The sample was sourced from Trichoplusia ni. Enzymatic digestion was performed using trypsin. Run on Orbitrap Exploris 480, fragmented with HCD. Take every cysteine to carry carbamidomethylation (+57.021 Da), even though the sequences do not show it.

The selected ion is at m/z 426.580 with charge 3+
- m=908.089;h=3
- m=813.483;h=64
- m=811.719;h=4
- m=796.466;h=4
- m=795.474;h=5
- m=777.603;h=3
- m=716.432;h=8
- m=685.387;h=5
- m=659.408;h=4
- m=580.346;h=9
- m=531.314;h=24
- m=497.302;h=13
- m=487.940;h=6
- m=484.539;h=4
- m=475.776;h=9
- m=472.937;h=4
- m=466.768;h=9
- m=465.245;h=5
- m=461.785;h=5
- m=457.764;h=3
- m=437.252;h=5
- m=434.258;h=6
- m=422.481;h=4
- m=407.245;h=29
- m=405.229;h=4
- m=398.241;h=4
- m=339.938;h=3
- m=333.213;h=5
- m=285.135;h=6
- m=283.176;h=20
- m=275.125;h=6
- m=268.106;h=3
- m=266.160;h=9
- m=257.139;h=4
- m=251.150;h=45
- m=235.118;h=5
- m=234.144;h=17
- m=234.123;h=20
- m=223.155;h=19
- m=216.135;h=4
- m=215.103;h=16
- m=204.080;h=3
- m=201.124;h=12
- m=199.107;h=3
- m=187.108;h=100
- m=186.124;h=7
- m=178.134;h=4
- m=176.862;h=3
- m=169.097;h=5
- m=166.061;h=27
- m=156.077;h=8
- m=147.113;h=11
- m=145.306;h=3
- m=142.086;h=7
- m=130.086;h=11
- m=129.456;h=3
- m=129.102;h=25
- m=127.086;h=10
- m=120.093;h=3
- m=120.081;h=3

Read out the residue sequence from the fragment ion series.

Given a precursor m/z of 426.580 and a charge of 3+, the neutral mass equals 1276.718 Da.

y series, reading in from the C-terminus, initial value water plus a proton (19.018):
y1 147.113: +128.095 = K
y2 234.144: +87.031 = S
y3 333.213: +99.069 = V
y4 434.258: +101.045 = T
y5 531.314: +97.056 = P
y6 659.408: +128.094 = K
y7 716.432: +57.024 = G
y8 813.483: +97.051 = P
Going from the last y ion to the whole peptide (MH+): 464.24 = a gap, not read here

b series | from N-terminus | start H+ (1.007):
b2 215.103: +214.096 = a gap, perhaps D + V
b4 465.245: +250.142 = a gap, perhaps H + L/I

Putting the steps together: [214.096 Da][250.142 Da]PGKPTVSK. This is not a full sequence.

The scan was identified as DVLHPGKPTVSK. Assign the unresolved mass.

DV accounts for the 214.096 gap (calc. 214.095).
LH accounts for the 250.142 gap (calc. 250.143).
Peptide mass: 1276.714 Da (calculated).

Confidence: 99%
Explained peaks:
187.108: a2
813.483: y8
251.150: LH internal
407.245: y8++
129.102: y1-H2O
531.314: y5
283.176: PGK internal
223.155: LH-CO internal
234.144: y2
215.103: b2
201.124: TV internal
147.113: y1
130.086: y1-NH3
580.346: PGKPTV internal
266.160: y5++
475.776: y9++
466.768: y9-H2O++
716.432: y7
186.124: GK internal
434.258: y4
235.118: HP internal
465.245: b4
795.474: y8-H2O
437.252: a4
333.213: y3
216.135: y2-H2O
398.241: y8-H2O++
659.408: y6
199.107: PT internal